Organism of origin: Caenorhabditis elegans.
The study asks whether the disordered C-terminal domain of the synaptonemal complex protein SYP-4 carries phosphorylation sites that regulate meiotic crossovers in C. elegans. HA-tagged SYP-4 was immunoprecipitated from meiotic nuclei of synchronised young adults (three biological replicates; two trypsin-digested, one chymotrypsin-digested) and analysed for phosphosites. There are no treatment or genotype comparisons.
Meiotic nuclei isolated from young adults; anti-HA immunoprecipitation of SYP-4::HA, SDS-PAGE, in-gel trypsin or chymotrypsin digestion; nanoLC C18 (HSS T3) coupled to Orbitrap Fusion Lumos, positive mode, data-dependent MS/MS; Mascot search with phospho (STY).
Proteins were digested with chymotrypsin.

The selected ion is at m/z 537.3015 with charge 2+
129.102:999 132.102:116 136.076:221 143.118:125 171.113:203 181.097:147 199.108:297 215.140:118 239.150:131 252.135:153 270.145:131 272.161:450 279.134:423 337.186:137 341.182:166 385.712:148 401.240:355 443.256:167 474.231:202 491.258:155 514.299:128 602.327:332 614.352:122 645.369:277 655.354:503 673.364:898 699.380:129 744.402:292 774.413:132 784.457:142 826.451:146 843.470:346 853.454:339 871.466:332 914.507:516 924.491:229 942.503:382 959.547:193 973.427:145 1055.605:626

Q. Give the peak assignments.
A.
- y1 +L, 132.102
- y4 +PTA, 401.240
- b4, 474.231
- b5 +K, 602.327
- b6 +A, 673.364
- b6 2+, 337.186
- b7 2+ +P, 385.712
- b8 +T, 871.466
- b9 +A, 942.503
- b6-H2O, 655.354
- b8-H2O, 853.454
- b9-H2O, 924.491
- a6, 645.369
- a8, 843.470
- a9, 914.507
- internal APT-H2O, 252.135
- internal APT, 270.145
- internal APTA, 341.182

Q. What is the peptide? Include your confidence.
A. TRSEKAPTAL
Chance of being right: 99%

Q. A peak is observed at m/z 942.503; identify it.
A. m/z 942.503 is identified as b9, representing the first 9 residues (TRSEKAPTA), charge 1+.

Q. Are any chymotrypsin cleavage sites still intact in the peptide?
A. No.

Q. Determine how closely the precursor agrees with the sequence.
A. The theoretical m/z is 537.3011, which gives an error of +0.7 ppm.